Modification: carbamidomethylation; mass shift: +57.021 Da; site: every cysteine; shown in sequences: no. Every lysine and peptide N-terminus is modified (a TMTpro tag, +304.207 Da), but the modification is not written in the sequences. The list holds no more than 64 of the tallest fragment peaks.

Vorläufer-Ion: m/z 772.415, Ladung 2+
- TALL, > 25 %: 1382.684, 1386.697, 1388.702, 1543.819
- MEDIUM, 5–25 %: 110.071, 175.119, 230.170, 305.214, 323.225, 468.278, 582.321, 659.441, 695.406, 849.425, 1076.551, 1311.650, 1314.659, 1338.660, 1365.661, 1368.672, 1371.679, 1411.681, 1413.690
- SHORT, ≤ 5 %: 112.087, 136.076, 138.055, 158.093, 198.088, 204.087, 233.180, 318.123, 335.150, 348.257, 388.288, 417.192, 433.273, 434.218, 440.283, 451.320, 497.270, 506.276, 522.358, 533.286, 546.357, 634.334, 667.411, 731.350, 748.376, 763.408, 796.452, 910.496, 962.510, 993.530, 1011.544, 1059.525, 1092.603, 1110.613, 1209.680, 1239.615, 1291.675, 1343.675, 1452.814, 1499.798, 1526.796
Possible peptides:
* YNLTNTVVCR	near certain
Molecular formula: C60[13C]7H111N17[15N]2O20S
Calculated mass: 1542.8149 Da
Bond coverage: 9 of 9
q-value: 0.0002
Protein's organism: Rattus norvegicus
Observed mass: 1542.815 Da
Peaks accounted for: 112.09: imm R-NH3 | 136.08: imm Y | 158.09: y1-NH3 | 175.12: y1 | 305.21: intact tag | 318.12: y2-NH3 | 335.15: y2 | 417.19: y3-NH3 | 434.22: y3 | 440.28: a1 | 468.28: b1 | 533.29: y4 | 582.32: b2 | 634.33: y5 | 667.41: a3 | 695.41: b3 | 731.35: y6-NH3 | 748.38: y6 | 763.41: parent-H2O(2+) | 796.45: b4 | 849.43: y7 | 910.50: b5 | 962.51: y8 | 993.53: b6-H2O | 1011.54: b6 | 1059.53: y9-NH3 | 1076.55: y9 | 1092.60: b7-H2O | 1110.61: b7 | 1209.68: b8 | 1543.82: parent

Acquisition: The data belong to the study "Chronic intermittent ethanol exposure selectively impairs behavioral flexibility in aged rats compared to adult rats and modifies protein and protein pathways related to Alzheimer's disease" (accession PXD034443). The sample under study is from Rattus norvegicus. Sample conditions: material: hippocampus; time: young adult (8 weeks old at start); tmt mix: ethanol gavage and water gavage rats; fraction: 8. Protein digestion was performed with trypsin. The instrument used was Q Exactive HF.